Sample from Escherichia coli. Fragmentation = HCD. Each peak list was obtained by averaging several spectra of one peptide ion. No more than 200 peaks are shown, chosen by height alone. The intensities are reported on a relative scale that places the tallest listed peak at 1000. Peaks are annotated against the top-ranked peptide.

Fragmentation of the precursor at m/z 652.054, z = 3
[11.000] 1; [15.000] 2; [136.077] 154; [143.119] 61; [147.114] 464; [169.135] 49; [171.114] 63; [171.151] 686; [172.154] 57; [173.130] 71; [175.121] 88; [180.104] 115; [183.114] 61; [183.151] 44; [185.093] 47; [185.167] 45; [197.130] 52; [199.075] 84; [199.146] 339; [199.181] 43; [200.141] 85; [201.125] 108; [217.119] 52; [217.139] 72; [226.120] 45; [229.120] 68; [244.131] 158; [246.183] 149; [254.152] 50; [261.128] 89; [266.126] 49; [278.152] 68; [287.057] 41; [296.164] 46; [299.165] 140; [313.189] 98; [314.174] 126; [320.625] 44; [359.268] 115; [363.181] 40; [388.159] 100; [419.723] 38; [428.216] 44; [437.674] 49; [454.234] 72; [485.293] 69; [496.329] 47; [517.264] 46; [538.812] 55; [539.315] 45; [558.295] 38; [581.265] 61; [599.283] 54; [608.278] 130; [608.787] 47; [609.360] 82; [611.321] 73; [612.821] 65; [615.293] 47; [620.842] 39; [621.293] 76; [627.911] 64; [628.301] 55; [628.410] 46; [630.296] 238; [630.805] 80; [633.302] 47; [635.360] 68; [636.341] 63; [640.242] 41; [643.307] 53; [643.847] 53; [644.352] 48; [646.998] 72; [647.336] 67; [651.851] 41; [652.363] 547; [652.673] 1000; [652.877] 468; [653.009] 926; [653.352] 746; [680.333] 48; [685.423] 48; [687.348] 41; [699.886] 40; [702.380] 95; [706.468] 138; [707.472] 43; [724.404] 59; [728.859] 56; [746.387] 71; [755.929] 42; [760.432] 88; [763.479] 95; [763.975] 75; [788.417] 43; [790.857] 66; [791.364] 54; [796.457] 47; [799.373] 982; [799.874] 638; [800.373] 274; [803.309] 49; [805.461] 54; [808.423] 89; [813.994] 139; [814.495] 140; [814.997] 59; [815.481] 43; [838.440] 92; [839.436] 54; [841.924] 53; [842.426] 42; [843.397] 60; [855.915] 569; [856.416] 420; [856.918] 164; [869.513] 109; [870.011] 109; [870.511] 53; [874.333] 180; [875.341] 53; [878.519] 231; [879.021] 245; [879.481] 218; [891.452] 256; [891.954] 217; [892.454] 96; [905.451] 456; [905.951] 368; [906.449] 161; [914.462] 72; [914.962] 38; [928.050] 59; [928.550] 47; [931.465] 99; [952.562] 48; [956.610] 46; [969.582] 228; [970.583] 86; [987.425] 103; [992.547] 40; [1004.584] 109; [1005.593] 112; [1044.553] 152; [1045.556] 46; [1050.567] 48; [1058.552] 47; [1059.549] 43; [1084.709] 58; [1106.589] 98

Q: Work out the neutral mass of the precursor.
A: Using (m/z − 1.00728) × 3, the mass is 1953.140 Da.

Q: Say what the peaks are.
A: 147.114: y1 | 171.151: a2 | 172.154: a2 iso1 | 199.146: b2 | 246.183: y2 | 359.268: y3 | 496.329: y4 | 627.911: y11(2+) | 628.410: y11(2+) iso1 | 685.423: y12(2+) | 706.468: y6 | 707.472: y6 iso1 | 813.994: y15(2+) | 814.495: y15(2+) iso1 | 814.997: y15(2+) iso2 | 869.513: y16-H2O(2+) | 870.011: y16-H2O(2+) iso1 | 870.511: y16-H2O(2+) iso2 | 878.519: y16(2+) | 879.021: y16(2+) iso1 | 928.050: y17(2+) | 928.550: y17(2+) iso1 | 956.610: y8 | 1084.709: y9

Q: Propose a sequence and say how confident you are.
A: VVETGVDGIKLHPLHIVK
How sure: 99%

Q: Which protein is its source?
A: Protein YhcC (yhcC, P0ADW6), residues 203 to 220.